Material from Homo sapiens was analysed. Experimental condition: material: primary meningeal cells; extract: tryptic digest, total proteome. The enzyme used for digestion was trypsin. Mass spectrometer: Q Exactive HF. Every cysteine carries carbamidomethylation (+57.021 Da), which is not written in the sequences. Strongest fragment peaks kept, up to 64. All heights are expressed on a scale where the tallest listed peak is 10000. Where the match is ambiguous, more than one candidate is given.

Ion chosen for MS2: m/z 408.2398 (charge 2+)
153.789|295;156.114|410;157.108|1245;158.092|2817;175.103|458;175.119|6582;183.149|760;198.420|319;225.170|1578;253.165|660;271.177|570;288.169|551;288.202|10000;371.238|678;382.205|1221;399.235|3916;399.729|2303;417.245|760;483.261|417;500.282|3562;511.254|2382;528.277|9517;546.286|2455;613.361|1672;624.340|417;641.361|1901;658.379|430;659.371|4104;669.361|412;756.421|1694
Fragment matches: y1 +R at 175.119; y2 +I at 288.202; y3 +E at 417.245; b4 at 399.235; b5 +E at 528.277; b6 +I at 641.361; y1-H2O at 157.108; y1-NH3 at 158.092; y2-NH3 at 271.177; b4-NH3 at 382.205; b5-NH3 at 511.254; b6-NH3 at 624.340; a4 at 371.238; a5 at 500.282; precursor-NH3^2 at 399.729
First choice: AAQKEIR, probability 70%
Precursor neutral mass: 814.465 Da